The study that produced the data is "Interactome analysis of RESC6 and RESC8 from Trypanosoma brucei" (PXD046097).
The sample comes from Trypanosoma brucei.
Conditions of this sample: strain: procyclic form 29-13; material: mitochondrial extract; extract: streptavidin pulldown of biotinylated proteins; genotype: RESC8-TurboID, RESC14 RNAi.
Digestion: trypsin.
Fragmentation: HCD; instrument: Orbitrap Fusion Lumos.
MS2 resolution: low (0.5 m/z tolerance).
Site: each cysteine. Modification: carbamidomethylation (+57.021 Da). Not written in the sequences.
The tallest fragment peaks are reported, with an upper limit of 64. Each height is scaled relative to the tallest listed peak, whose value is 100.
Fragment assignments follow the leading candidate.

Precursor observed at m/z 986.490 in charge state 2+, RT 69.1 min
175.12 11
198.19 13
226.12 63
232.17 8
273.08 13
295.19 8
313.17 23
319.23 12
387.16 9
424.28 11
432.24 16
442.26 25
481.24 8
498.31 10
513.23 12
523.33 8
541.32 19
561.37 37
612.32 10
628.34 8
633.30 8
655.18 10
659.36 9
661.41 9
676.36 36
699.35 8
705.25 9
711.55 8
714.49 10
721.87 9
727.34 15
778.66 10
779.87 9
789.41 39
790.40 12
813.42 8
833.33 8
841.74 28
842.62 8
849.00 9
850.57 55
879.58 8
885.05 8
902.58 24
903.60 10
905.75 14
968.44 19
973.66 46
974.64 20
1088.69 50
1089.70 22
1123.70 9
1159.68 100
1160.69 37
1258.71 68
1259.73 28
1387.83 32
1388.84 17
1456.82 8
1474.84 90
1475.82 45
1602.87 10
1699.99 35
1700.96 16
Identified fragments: y(11) = 1159.68, y(14) = 1474.84, y(12) = 1258.71, y(16)++ = 850.57, y(10) = 1088.69, y(9) = 973.66, y(14) isotope = 1475.82, y(7) = 789.41, y(5) = 561.37, y(11) isotope = 1160.69, y(6) = 676.36, y(16) = 1699.99, y(13) = 1387.83, y(12) isotope = 1259.73, y(16)-H2O++ = 841.74, y(8) = 902.58, y(10) isotope = 1089.70, y(9) isotope = 974.64, y(13) isotope = 1388.84, y(16) isotope = 1700.96, y(4) = 432.24, y(17)-H2O++ = 905.75, b(3) = 273.08, y(3) = 319.23, y(7) isotope = 790.40, y(1) = 175.12, b(7) = 714.49, y(8) isotope = 903.60, b(5) = 498.31, y(15) = 1602.87, y(6)-NH3 = 659.36, b(8) = 813.42, y(2) = 232.17, y(14)-H2O = 1456.82, b(5)-NH3 = 481.24
Peptide candidates:
1. SGQPQSEVADALIDELSGR | 99%
Modified residues: none; Calculated monoisotopic mass: 1970.9545 Da; Explained intensity: 73%; Species: Trypanosoma brucei; Residues the ladder does not order: S1-Q3